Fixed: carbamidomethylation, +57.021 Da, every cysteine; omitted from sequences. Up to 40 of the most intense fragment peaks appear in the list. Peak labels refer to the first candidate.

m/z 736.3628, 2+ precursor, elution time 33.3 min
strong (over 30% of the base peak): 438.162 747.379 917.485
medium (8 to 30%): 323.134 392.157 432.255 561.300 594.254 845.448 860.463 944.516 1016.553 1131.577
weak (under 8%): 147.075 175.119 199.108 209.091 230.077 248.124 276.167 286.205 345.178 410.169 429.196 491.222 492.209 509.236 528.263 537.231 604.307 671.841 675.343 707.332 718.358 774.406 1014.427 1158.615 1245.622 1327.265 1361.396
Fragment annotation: 175.119 (y1), 199.108 (a2), 209.091 (b2-H2O), 230.077 (internal ND), 276.167 (y2), 323.134 (b3-H2O), 432.255 (y4), 438.162 (b4-H2O), 537.231 (b5-H2O), 561.300 (y5), 594.254 (b6-H2O), 671.841 (y12++), 707.332 (b7-H2O), 747.379 (y6), 860.463 (y7), 917.485 (y8), 1016.553 (y9), 1131.577 (y10), 1245.622 (y11)
Proposed sequence: EPNDVGLWEGVTR
ID confidence: 99%
Mods: none
Chemical formula: C64H98N18O22
Error: +0.5 ppm
Share of listed intensity explained: 74%
Backbone bonds with an ion: 11 of 12
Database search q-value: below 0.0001
Taxon: Ferrimicrobium acidiphilum
Measured neutral mass: 1470.711 Da
Peptide ends: one end was not made by the enzyme
Residues whose order the peaks leave open: G10-V11

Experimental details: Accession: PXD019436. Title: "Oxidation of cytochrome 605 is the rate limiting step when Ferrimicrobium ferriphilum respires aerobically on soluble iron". The sample under study is from Ferrimicrobium acidiphilum DSM 19497. For digestion, trypsin was used. How were the spectra acquired? On Orbitrap Fusion, using HCD.